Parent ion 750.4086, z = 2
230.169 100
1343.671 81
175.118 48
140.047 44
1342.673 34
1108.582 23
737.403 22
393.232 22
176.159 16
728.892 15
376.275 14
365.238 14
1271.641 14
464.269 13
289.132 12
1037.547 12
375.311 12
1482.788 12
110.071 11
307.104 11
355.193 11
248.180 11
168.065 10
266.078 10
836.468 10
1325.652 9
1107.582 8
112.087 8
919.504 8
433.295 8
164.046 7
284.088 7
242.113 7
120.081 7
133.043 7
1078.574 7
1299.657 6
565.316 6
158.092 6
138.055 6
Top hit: (tmt)-YATTAVTASVMR
Match probability: 0.99
Modifications: a TMT 6/10/11-plex tag on the N-terminus; Monoisotopic mass: 1498.8017 Da; Precursor error: +0.7 ppm; Intensity explained: 40%; Cleavages seen: 6 of 11; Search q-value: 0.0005; Source protein: Aspartyl aminopeptidase (NEMVEDRAFT_v1g238321, A7RHL4); Protein's organism: Nematostella vectensis; Order not shown by the fragments: T4-A5, T7-M11
Peaks accounted for:
* 175.118 = y1+
* 1107.582 = y11+
* 393.232 = b1+
* 464.269 = b2+
* 565.316 = b3+
* 737.403 = b5+
* 836.468 = b6+
* 158.092 = y1-NH3+
* 289.132 = y2-NH3+
* 919.504 = b7-H2O+
* 365.238 = a1+
* 112.087 = imm. R-NH3
* 230.169 = cleaved tag

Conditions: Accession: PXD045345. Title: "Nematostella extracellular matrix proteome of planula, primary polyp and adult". organism=Nematostella vectensis. Sample conditions: material: decellularized mesoglea (extracellular matrix). The proteins were cleaved with trypsin. The experiment used Q Exactive as its mass spectrometer.